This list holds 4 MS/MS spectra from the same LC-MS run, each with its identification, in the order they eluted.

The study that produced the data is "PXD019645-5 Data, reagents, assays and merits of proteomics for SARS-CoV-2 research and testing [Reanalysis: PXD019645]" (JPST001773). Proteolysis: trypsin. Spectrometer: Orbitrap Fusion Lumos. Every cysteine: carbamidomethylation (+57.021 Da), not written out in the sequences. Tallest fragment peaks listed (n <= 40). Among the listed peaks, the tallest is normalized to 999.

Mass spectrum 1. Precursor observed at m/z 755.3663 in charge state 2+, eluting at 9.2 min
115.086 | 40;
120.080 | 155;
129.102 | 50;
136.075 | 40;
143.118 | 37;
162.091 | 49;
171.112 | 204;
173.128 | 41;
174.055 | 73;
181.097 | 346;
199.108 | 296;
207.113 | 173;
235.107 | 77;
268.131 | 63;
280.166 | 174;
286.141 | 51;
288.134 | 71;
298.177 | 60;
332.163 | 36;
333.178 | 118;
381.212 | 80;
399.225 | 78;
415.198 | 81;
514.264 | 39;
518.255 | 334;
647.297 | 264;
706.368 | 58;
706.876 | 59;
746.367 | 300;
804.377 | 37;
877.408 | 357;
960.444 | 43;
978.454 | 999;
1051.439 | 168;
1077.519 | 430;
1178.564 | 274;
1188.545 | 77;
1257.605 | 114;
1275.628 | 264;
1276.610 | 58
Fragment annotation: 978.454 [y9], 1077.519 [y10], 877.408 [y8], 181.097 [PT-H2O internal], 518.255 [y5], 746.367 [y7], 199.108 [PT internal], 1178.564 [y11], 647.297 [y6], 1275.628 [y12], 171.112 [PT-CO internal], 280.166 [PTV-H2O internal], 207.113 [a2], 120.080 [imm F], 333.178 [y3], 1257.605 [y12-H2O], 415.198 [b4-H2O], 399.225 [PTVT internal], 235.107 [b2], 268.131 [SPT-H2O internal], 298.177 [PTV internal], 286.141 [SPT internal], 129.102 [y1-H2O], 960.444 [y9-H2O], 514.264 [b5-H2O], 332.163 [b3]
Sequence: FSPTVTMVEGQGEK
Confidence in the match: 99%
Lower-ranked matches: none in contention
Chemical formula: C65H104N16O23S; Explained intensity: 86%

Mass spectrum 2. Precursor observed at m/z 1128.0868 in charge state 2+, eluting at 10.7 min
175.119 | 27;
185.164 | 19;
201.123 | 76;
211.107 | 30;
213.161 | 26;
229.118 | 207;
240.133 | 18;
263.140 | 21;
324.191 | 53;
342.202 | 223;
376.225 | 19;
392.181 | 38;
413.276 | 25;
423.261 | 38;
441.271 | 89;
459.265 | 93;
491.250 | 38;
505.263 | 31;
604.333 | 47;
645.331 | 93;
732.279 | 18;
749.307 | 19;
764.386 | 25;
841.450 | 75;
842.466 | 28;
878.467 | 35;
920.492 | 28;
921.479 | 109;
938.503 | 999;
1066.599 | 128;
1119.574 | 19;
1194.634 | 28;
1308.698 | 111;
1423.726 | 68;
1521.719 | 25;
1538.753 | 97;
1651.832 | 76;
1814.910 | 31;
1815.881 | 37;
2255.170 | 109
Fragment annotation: 938.503 [y9], 342.202 [b3], 229.118 [b2], 1066.599 [y10], 1308.698 [y12], 921.479 [y9-NH3], 2255.170 [precursor], 1538.753 [y14], 459.265 [y4], 645.331 [y6], 441.271 [b4], 1651.832 [y15], 201.123 [a2], 841.450 [y8], 1423.726 [y13], 324.191 [b3-H2O], 604.333 [b5], 491.250 [VYLD internal], 423.261 [b4-H2O], 392.181 [YLD internal], 1814.910 [y16], 211.107 [b2-H2O], 920.492 [y9-H2O], 175.119 [y1], 213.161 [VI internal], 413.276 [a4], 1521.719 [y14-NH3], 263.140 [VY internal], 376.225 [IVY internal], 185.164 [VI-CO internal], 1119.574 [precursor-NH3++]
Sequence: EVIVYLDDNQKPPVGEGLNR
Confidence in the match: 99%
Lower-ranked matches: none in contention
Chemical formula: C99H159N27O33; Explained intensity: 93%

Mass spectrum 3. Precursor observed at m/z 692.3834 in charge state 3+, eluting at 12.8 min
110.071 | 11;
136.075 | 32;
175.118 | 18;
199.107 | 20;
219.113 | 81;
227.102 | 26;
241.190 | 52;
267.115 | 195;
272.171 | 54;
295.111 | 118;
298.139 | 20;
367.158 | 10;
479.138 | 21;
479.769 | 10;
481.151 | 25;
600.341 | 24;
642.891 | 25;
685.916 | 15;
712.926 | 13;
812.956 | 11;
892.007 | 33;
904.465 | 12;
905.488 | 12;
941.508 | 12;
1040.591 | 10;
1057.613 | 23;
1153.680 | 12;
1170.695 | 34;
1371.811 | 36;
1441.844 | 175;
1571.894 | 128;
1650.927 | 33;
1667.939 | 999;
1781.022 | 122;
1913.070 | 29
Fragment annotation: 1667.939 [y16], 267.115 [a2], 1441.844 [y14], 1781.022 [y17], 295.111 [b2], 1170.695 [y11], 1650.927 [y16-NH3], 136.075 [imm Y], 227.102 [PE internal], 600.341 [y6], 1057.613 [y10], 199.107 [PE-CO internal], 298.139 [PEA internal], 175.118 [y1], 685.916 [y13++], 941.508 [y9-NH3], 1153.680 [y11-NH3], 1040.591 [y10-NH3], 479.769 [y9++]
Sequence: YMLPEASILVTTRPSAIGR
Confidence in the match: 99%
Lower-ranked matches: none in contention
Chemical formula: C92H155N25O27S; Explained intensity: 77%

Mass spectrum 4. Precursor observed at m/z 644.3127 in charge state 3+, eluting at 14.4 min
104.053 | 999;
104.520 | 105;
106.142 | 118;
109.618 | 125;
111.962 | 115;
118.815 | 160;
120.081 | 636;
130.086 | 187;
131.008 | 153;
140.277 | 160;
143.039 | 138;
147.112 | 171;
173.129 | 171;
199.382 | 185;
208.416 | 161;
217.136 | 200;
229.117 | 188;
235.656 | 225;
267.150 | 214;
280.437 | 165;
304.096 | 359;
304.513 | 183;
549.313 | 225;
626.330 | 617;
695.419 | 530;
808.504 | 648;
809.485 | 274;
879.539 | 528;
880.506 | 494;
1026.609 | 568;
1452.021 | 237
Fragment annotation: 104.053 [imm M], 808.504 [y7], 120.081 [imm F], 1026.609 [y9], 695.419 [y6], 879.539 [y8], 304.096 [b3], 229.117 [LD internal], 130.086 [y1-NH3], 147.112 [y1]
Sequence: DGMLDDEEFALANHLIK
Confidence in the match: 90%
Lower-ranked matches: none in contention
Chemical formula: C84H131N21O29S; Explained intensity: 52%